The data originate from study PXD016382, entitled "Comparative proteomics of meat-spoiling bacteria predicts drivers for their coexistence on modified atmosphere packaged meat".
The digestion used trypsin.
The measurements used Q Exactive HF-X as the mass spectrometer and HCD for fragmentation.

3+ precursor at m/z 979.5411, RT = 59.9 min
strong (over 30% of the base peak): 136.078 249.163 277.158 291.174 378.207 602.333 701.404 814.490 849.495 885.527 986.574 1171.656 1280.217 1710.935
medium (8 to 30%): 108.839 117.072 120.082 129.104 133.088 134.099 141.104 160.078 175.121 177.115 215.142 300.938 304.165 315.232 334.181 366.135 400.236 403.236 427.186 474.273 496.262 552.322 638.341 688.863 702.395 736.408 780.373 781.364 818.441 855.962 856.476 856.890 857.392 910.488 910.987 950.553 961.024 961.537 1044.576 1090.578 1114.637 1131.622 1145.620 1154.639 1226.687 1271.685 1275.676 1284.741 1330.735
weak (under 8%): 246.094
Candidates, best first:
#1 YLTPSLTTVHIPAEEIGQTALVQAVER: 0.99
Theoretical neutral mass: 2935.5655 Da
Precursor error: +12.2 ppm
Share of listed intensity explained: 60%
Backbone bonds with an ion: 16 of 26
Neutral mass: 2935.601 Da
Peak annotations: 136.078 (Y immonium) | 175.121 (y1) | 215.142 (internal LT) | 249.163 (a2) | 277.158 (b2) | 304.165 (y2) | 378.207 (b3) | 403.236 (y3) | 427.186 (internal PAEE) | 474.273 (y4) | 602.333 (y5) | 701.404 (y6) | 814.490 (y7) | 855.962 (y16²⁺) | 885.527 (y8) | 986.574 (y9) | 1114.637 (y10) | 1131.622 (y21²⁺) | 1154.639 (y11-NH3) | 1171.656 (y11) | 1226.687 (b11) | 1271.685 (y24-NH3²⁺) | 1280.217 (y24²⁺) | 1284.741 (y12) | 1330.735 (y25²⁺) | 1710.935 (y16)